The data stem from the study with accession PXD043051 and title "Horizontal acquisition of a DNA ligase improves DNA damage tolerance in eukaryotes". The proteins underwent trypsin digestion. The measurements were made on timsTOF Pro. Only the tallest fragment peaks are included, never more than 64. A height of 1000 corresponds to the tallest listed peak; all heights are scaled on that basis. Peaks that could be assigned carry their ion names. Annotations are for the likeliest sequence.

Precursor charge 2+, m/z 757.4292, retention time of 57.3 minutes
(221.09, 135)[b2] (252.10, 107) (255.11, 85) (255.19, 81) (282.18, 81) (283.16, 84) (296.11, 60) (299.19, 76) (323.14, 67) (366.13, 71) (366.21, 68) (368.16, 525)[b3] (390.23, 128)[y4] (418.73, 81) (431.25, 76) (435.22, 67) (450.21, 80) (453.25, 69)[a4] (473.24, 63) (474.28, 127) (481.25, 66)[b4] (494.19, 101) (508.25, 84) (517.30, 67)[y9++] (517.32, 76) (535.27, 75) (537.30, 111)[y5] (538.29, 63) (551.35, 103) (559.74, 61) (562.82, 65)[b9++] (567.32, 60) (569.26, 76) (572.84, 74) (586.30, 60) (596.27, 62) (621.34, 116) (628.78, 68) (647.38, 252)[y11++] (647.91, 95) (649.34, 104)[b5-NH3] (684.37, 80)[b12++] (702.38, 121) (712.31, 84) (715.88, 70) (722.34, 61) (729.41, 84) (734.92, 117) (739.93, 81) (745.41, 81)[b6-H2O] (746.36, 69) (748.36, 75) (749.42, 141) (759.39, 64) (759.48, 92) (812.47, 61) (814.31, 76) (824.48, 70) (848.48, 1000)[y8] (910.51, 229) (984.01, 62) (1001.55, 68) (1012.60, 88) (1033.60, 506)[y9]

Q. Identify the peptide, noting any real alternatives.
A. GYFIK[Carbamidomethyl]PTIFSGVK
Est. probability: 90%

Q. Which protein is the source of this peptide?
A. Aldehyde dehydrogenase domain-containing protein (EDS130_LOCUS2973, A0A813QAK7, Adineta ricciae), residues 390 to 402 (not unique: other genes encoding it, 18).

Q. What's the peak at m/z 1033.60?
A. At m/z 1033.60: y9, corresponding to the last 9 residues (KPTIFSGVK), charge 1+.

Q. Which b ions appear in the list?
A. b2, b3, b4, b9 and b12.

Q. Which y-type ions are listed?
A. y4, y5, y8, y9 and y11.